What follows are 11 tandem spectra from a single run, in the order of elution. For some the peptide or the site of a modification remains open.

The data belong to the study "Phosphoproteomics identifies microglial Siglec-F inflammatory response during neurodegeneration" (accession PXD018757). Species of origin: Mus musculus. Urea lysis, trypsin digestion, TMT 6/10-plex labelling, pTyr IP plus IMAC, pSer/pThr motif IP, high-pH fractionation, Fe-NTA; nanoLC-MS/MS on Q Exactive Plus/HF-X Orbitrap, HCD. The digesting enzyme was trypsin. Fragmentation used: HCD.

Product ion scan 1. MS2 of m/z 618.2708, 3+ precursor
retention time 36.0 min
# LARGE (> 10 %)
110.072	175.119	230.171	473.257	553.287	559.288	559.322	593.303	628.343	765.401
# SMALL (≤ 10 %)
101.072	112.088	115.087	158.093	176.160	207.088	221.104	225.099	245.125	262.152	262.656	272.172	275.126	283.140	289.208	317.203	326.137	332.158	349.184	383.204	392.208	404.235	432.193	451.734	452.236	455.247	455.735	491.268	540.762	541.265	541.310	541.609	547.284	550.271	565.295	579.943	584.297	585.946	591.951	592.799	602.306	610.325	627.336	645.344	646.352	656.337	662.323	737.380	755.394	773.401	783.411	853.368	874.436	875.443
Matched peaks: 175.119 (y1 +R); 262.152 (y2 +S); 349.184 (y3 +S); 559.322 (y5 +PL); 432.193 (y7++ +HS[Phospho]); 317.203 (b1 +[TMT6plex]-S); 404.235 (b2 +S); 853.368 (b6); 158.093 (y1-NH3); 245.125 (y2-NH3); 332.158 (y3-NH3); 541.310 (y5-H2O); 628.343 (y6-H3PO4); 765.401 (y7-H3PO4); 383.204 (y7-H3PO4++); 451.734 (y8-H3PO4++); 592.799 (y11-H3PO4++); 473.257 (b3-H3PO4); 627.336 (b5-H3PO4); 755.394 (b6-H3PO4); 289.208 (a1); 275.126 (int. HH); 283.140 (int. PGQ); 101.072 (immonium Q); 110.072 (immonium H); 112.088 (immonium R-NH3); 230.171 (whole tag)
Peptide: [TMT6plex]-SSS[Phospho]PGQHHS[Phospho]PLSSR
How sure: very strong
Precursor mass error: +2.0 ppm
Backbone bonds with an ion: 8 of 13

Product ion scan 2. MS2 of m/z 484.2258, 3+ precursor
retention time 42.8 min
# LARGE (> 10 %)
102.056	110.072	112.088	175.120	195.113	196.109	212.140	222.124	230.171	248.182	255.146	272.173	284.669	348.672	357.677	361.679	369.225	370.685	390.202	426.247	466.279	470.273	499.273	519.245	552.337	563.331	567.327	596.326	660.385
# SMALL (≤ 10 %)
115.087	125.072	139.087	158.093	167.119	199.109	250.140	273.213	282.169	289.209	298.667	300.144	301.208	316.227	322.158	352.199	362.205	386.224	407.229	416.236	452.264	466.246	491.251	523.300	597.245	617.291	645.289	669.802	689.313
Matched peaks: 175.120 (y1 +R); 272.173 (y2 +P); 470.273 (y4 +PT); 567.327 (y5 +P); 390.202 (b1 +[TMT6plex]-C[Carbamidomethyl]); 519.245 (b2 +E); 158.093 (y1-NH3); 255.146 (y2-NH3); 452.264 (y4-H2O); 689.313 (b4-H3PO4); 362.205 (a1); 491.251 (a2); 102.056 (immonium E); 112.088 (immonium R-NH3); 230.171 (whole tag)
Peptide: [TMT6plex]-C[Carbamidomethyl]ETS[Phospho]PPPTPR
How sure: strong
Alternative assignments: [TMT6plex]-C[Carbamidomethyl]ET[Phospho]SPPPTPR - very weak
Precursor mass error: +2.0 ppm
Backbone bonds with an ion: 6 of 9

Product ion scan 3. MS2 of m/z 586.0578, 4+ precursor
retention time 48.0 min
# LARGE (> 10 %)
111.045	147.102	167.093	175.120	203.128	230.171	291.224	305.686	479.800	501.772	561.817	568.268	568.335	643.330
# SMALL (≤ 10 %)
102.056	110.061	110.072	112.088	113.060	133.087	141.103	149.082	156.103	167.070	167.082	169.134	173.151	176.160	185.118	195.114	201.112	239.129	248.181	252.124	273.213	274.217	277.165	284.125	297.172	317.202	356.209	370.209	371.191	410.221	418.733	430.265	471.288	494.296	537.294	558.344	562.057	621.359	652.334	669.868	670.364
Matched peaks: 175.120 (y1 +R); 430.265 (y5++); 479.800 (y6++ +V); 621.359 (y9++ +PAD); 317.202 (b1 +[TMT6plex]-S); 305.686 (b3++ +HR); 370.209 (b4++ +E); 418.733 (b5++ +P); 471.288 (y6-NH3++); 297.172 (b3-NH3++); 410.221 (b5-NH3++); 501.772 (b7-H3PO4++); 643.330 (b10-H3PO4++); 284.125 (int. PAD); 102.056 (immonium E); 110.072 (immonium H); 112.088 (immonium R-NH3); 230.171 (whole tag)
Peptide: [TMT6plex]-SHREPPS[Phospho]PADVPEK[TMT6plex]TR
How sure: very strong
Precursor mass error: +1.2 ppm
Backbone bonds with an ion: 8 of 15

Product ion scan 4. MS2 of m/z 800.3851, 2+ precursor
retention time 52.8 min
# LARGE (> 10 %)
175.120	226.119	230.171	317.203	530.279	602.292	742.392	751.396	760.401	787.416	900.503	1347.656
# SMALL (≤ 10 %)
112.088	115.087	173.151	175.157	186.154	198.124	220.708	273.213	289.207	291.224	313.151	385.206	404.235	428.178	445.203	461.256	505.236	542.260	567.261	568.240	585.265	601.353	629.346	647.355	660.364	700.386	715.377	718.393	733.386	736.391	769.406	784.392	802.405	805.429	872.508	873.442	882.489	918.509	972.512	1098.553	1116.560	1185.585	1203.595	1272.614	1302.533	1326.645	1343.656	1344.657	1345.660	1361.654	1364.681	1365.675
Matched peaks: 175.120 (y1 +R); 505.236 (y4 +QSD); 602.292 (y5 +P); 715.377 (y6 +L); 802.405 (y7 +S); 873.442 (y8 +A); 972.512 (y9 +V); 317.203 (b1 +[TMT6plex]-S); 404.235 (b2 +S); 461.256 (b3 +G); 585.265 (y5-NH3); 784.392 (y7-H2O); 1098.553 (y11-H3PO4); 1185.585 (y12-H3PO4); 530.279 (b4-H3PO4); 629.346 (b5-H3PO4); 700.386 (b6-H3PO4); 787.416 (b7-H3PO4); 900.503 (b8-H3PO4); 289.207 (a1); 751.396 (precursor-H3PO4++); 198.124 (int. PQ-CO); 226.119 (int. PQ); 313.151 (int. PQS); 428.178 (int. PQSD); 112.088 (immonium R-NH3); 230.171 (whole tag)
Peptide: [TMT6plex]-SSGS[Phospho]VASLPQSDR
How sure: very strong
Precursor mass error: +3.3 ppm
Backbone bonds with an ion: 10 of 12

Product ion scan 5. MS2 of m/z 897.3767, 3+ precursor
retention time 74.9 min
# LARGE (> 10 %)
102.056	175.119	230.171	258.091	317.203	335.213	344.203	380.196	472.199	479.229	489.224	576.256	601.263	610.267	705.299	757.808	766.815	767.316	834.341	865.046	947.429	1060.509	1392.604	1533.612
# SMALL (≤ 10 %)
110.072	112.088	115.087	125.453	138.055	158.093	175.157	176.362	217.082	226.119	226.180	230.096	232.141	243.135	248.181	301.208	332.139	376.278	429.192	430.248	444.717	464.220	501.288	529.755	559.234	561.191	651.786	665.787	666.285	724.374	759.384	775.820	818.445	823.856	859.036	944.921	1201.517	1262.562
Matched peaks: 175.119 (y1 +R); 232.141 (y2 +G); 489.224 (y4 +PC[Carbamidomethyl]); 576.256 (y5 +S); 705.299 (y6 +E); 834.341 (y7 +E); 947.429 (y8 +L); 1060.509 (y9 +I); 1262.562 (y11 +SD); 759.384 (b4); 380.196 (b4++); 444.717 (b5++ +E); 158.093 (y1-NH3); 472.199 (y4-NH3); 559.234 (y5-NH3); 479.229 (b6-H3PO4++); 1201.517 (b8-H3PO4); 601.263 (b8-H3PO4++); 665.787 (b9-H3PO4++); 766.815 (b11-H3PO4++); 217.082 (int. ES); 230.096 (int. PC[Carbamidomethyl]-CO); 243.135 (int. LE); 258.091 (int. PC[Carbamidomethyl]); 102.056 (immonium E); 112.088 (immonium R-NH3); 230.171 (whole tag); 666.285 (b9-H3PO4++ 13C); 767.316 (b11-H3PO4++ 13C)
Peptide: [TMT6plex]-EREDES[Phospho]EDESDILEESPC[Carbamidomethyl]GR
How sure: very strong
Precursor mass error: +6.7 ppm
Backbone bonds with an ion: 11 of 19

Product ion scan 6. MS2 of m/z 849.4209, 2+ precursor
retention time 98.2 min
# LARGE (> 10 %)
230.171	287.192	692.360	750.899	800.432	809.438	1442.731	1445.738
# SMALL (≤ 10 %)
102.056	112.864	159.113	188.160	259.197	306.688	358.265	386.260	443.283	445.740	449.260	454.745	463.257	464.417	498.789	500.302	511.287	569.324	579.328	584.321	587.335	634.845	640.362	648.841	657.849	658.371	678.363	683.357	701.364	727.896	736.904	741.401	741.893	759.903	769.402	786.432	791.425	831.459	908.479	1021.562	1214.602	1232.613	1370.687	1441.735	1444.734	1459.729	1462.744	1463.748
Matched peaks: 831.459 (y7); 287.192 (b1 +[TMT6plex]-G); 386.260 (b2 +V); 443.283 (b3 +G); 500.302 (b4 +G); 1214.602 (y12-H3PO4); 569.324 (b5-H3PO4); 640.362 (b6-H3PO4); 769.402 (b7-H3PO4); 463.257 (b8-H3PO4++); 584.321 (b10-H3PO4++); 648.841 (b11-H3PO4++); 692.360 (b12-H3PO4++); 741.893 (b13-H3PO4++); 259.197 (a1); 358.265 (a2); 800.432 (precursor-H3PO4++); 102.056 (immonium E); 230.171 (whole tag)
Peptide: [TMT6plex]-GVGGS[Phospho]AERLEESVV
How sure: strong
Precursor mass error: +2.2 ppm
Backbone bonds with an ion: 5 of 13

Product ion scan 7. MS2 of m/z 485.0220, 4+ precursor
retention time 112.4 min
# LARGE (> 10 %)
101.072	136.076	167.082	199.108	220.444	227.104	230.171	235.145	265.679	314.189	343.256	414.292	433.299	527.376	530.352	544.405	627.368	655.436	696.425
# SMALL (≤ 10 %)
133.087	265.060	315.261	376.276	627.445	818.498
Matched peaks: 376.276 (y1 +K[TMT6plex]); 433.299 (y2 +G); 530.352 (y3 +P); 265.679 (y3++); 343.256 (b1 +[TMT6plex]-L); 414.292 (b2 +A); 527.376 (b3 +L); 655.436 (b4 +Q); 818.498 (b5 +Y); 696.425 (y5-H3PO4); 315.261 (a1); 627.445 (a4); 199.108 (int. PE-CO); 227.104 (int. PE); 265.060 (int. PS[Phospho]); 101.072 (immonium Q); 136.076 (immonium Y); 230.171 (whole tag)
Peptide: [TMT6plex]-LALQYVPEPS[Phospho]PGK[TMT6plex]
How sure: very strong
Precursor mass error: +5.8 ppm
Backbone bonds with an ion: 8 of 12

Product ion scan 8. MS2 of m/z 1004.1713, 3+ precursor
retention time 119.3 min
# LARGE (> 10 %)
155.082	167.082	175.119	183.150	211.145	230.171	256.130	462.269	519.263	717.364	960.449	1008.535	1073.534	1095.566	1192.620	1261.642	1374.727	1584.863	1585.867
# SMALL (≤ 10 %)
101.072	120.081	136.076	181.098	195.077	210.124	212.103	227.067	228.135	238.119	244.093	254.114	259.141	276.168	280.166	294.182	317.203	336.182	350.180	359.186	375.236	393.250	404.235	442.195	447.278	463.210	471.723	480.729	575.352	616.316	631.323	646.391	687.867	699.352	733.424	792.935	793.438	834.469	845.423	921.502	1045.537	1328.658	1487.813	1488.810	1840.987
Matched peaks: 175.119 (y1 +R); 276.168 (y2 +T); 375.236 (y3 +V); 462.269 (y4 +S); 575.352 (y5 +L); 646.391 (y6 +A); 733.424 (y7 +S); 834.469 (y8 +T); 921.502 (y9 +S); 1008.535 (y10 +S); 1095.566 (y11 +S); 1192.620 (y12 +P); 317.203 (b1 +[TMT6plex]-S); 404.235 (b2 +S); 519.263 (b3 +D); 616.316 (b4 +P); 717.364 (b5 +T); 845.423 (b6 +Q); 960.449 (b7 +D); 1073.534 (b8 +L); 1328.658 (b11 +PGT); 259.141 (y2-NH3); 1261.642 (y13-H3PO4); 631.323 (y13-H3PO4++); 1374.727 (y14-H3PO4); 687.867 (y14-H3PO4++); 1487.813 (y15-H3PO4); 1584.863 (y16-H3PO4); 792.935 (y16-H3PO4++); 699.352 (b5-H2O); 1045.537 (a8); 155.082 (int. PG); 183.150 (int. LP-CO); 211.145 (int. LP); 238.119 (int. PGT-H2O); 244.093 (int. QD); 256.130 (int. PGT); 442.195 (int. DPTQ); 101.072 (immonium Q); 230.171 (whole tag); 793.438 (y16-H3PO4++ 13C); 1488.810 (y15-H3PO4 13C); 1585.867 (y16-H3PO4 13C)
Peptide: [TMT6plex]-SSDPTQDLPGTPLLS[Phospho]PSSSTSALSVTR
How sure: very strong
Precursor mass error: +5.8 ppm
Backbone bonds with an ion: 21 of 26

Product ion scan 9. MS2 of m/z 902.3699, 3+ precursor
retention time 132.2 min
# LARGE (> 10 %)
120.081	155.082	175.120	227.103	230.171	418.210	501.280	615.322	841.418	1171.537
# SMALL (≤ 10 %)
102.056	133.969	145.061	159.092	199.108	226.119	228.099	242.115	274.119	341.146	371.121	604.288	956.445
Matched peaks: 175.120 (y1 +R); 501.280 (y5); 615.322 (y6 +N); 841.418 (y8 +PE); 956.445 (y9 +D); 1171.537 (y12 +GSA); 145.061 (int. GS); 155.082 (int. PG); 199.108 (int. PE-CO); 227.103 (int. PE); 242.115 (int. PGS); 274.119 (int. WS); 341.146 (int. PEN); 102.056 (immonium E); 120.081 (immonium F); 159.092 (immonium W)
Peptide: [Acetyl]-AS[Phospho]PGSGFWSFGSEDGSADPENPGTAR
How sure: very weak
Alternative assignments: [Acetyl]-ASPGSGFWS[Phospho]FGSEDGSADPENPGTAR - very weak; [Acetyl]-ASPGSGFWSFGS[Phospho]EDGSADPENPGTAR - very weak; [Acetyl]-ASPGS[Phospho]GFWSFGSEDGSADPENPGTAR - very weak

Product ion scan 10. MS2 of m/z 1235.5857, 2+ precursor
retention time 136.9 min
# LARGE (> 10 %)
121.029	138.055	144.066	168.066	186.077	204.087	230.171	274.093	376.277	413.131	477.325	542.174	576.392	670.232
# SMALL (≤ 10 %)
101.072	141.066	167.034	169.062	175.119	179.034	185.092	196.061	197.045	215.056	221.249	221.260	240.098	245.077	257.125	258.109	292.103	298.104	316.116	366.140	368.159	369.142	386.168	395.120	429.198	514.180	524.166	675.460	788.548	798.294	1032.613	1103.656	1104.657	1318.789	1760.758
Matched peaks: 376.277 (y1 +K[TMT6plex]); 477.325 (y2 +T); 576.392 (y3 +V); 675.460 (y4 +V); 788.548 (y5 +L); 1032.613 (y7 +ED); 1103.656 (y8 +A); 169.062 (b2-H3PO4); 298.104 (b3-H3PO4); 413.131 (b4-H3PO4); 542.174 (b5-H3PO4); 670.232 (b6-H3PO4); 798.294 (b7-H3PO4); 316.116 (int. AED); 368.159 (int. EQQ-H2O); 386.168 (int. EQQ); 429.198 (int. IAED); 101.072 (immonium Q); 230.171 (whole tag)
Peptide: [Acetyl]-S[Phospho]GEDEQQEQTIAEDLVVTK[TMT6plex]
How sure: very strong
Precursor mass error: +8.3 ppm
Backbone bonds with an ion: 7 of 18

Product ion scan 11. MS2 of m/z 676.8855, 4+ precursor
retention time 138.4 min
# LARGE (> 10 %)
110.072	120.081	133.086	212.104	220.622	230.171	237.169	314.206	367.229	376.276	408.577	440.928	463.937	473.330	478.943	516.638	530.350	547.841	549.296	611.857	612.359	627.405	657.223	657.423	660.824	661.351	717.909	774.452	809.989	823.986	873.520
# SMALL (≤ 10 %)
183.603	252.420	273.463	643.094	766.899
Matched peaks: 376.276 (y1 +K[TMT6plex]); 473.330 (y2 +P); 237.169 (y2++); 530.350 (y3 +G); 627.405 (y4 +P); 314.206 (y4++); 367.229 (b1 +[TMT6plex]-H); 661.351 (b7++); 766.899 (b9++ +PN); 549.296 (b10+++ +L); 547.841 (b6-H3PO4++); 612.359 (b7-H3PO4++); 717.909 (b9-H3PO4++); 774.452 (b10-H3PO4++); 823.986 (b11-H3PO4++); 873.520 (b12-H3PO4++); 212.104 (int. PN); 110.072 (immonium H); 120.081 (immonium F); 230.171 (whole tag)
Peptide: [TMT6plex]-HLS[Phospho]TSK[TMT6plex]EPNLVVSFPGPK[TMT6plex]
How sure: weak
Alternative assignments: [TMT6plex]-HLSTS[Phospho]K[TMT6plex]EPNLVVSFPGPK[TMT6plex] - very weak; [TMT6plex]-HLST[Phospho]SK[TMT6plex]EPNLVVSFPGPK[TMT6plex] - very weak